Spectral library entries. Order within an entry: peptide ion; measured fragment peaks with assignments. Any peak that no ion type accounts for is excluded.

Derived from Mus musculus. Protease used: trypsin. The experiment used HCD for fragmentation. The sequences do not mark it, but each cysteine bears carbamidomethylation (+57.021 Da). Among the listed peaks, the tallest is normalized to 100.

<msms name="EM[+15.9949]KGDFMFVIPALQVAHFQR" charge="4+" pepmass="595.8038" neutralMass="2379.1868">
<mz_array>169.097 175.119 213.086 219.149 242.150 247.143 282.181 303.176 389.552 410.240 434.725 450.247 499.780 501.704 535.300 559.223 583.824 587.305 640.366 658.341 706.289 757.410 855.337 868.436 885.468 984.386 998.551 1002.397 1069.592 1083.464 1101.470 1166.641</mz_array>
<intensity_array>31 17 5 8 9 10 17 6 21 18 5 12 16 5 12 7 100 27 18 44 11 39 10 7 36 10 17 12 10 5 9 15</intensity_array>
<ion>"int PA" "y1+" "b2-CH4SO+" "int FV-CO" "int LQ" "int FV" "int IPA" "y2+" "y10+++" "int PALQ" "y7-NH3++" "y3+" "y8++" "b8++" "y9++" "b5-H2O+" "y10++" "y4+" "y11++" "y5+" "b6-H2O+" "y6+" "b7+" "y7-NH3+" "y7+" "b8-H2O+" "y8+" "b8+" "y9+" "b9-H2O+" "b9+" "y10+"</ion>
</msms>
Match confidence: high

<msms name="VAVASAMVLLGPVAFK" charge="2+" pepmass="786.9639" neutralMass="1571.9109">
<mz_array>120.081 129.103 130.086 143.118 147.113 169.134 171.113 197.129 212.102 230.114 240.134 242.150 258.143 270.181 294.182 325.187 329.182 341.219 365.219 410.240 499.287 561.342 618.362 630.330 731.448 844.529 943.607 1074.643 1145.681 1232.705 1303.744</mz_array>
<intensity_array>45 32 14 22 28 19 66 16 15 10 11 15 19 40 46 17 13 10 25 11 12 32 100 21 44 41 31 27 20 33 21</intensity_array>
<ion>"imm(F)" "y1-H2O+" "y1-NH3+" "a2+" "y1+" "int PV-CO" "b2+" "int PV" "int ASA-H2O" "int ASA" "int VAS-H2O" "int AVA" "int VAS" "b3+" "y2+" "int GPVA" "int AVAS" "b4+" "y3+" "b5-H2O+" "b6+" "y5+" "y6+" "b7+" "y7+" "y8+" "y9+" "y10+" "y11+" "y12+" "y13+"</ion>
</msms>
Match confidence: very high

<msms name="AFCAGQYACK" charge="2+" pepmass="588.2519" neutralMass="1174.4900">
<mz_array>84.045 84.081 101.071 120.081 129.102 130.086 133.043 136.076 147.112 191.117 219.112 307.143 378.178 379.142 541.241 726.322 797.361 957.391</mz_array>
<intensity_array>13 47 11 79 100 35 48 30 73 65 17 22 15 13 17 32 26 15</intensity_array>
<ion>"imm(Q-NH3)" "imm(K-NH3)" "imm(Q)" "imm(F)" "y1-H2O+" "y1-NH3+" "imm(C(cam))" "imm(Y)" "y1+" "a2+" "b2+" "y2+" "y3+" "b3+" "y4+" "y6+" "y7+" "y8+"</ion>
</msms>
Match confidence: very high